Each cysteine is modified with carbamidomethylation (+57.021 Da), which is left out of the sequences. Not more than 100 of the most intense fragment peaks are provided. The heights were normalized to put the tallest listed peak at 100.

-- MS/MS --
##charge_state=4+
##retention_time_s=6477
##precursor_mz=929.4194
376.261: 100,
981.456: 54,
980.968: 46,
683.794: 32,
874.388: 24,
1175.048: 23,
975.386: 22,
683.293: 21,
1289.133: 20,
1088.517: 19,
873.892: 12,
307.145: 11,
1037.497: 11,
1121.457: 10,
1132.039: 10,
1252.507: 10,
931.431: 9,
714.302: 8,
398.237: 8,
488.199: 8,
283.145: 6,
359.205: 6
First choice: TPQNSADCTYNLSSTLTLTSTQYN[Deamidated]SHKEYTCK
Estimated probability: 40%
Close rivals: TPQNSADCTYNLSSTLTLTSTQ[Deamidated]YNSHKEYTCK, probability 30%; TPQNSADCTYNLSSTLTLTSTQYNSHKEYTCK isolated at M+1, probability 10%; another sequence or form, probability 20%
Measured neutral mass: 3713.648 Da
Fragment assignments, taking the likeliest candidate:
ion	m/z
y2	307.145
b7	714.302
y14²⁺	874.388
b9	975.386
y16²⁺	981.456
y18²⁺	1088.517
y19²⁺	1132.039
b11	1252.507
y22²⁺	1289.133

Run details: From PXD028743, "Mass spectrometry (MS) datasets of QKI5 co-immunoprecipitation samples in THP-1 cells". Sample source (organism): Homo sapiens. Proteins were cut into peptides with trypsin. How were the spectra acquired? On Q Exactive, using HCD.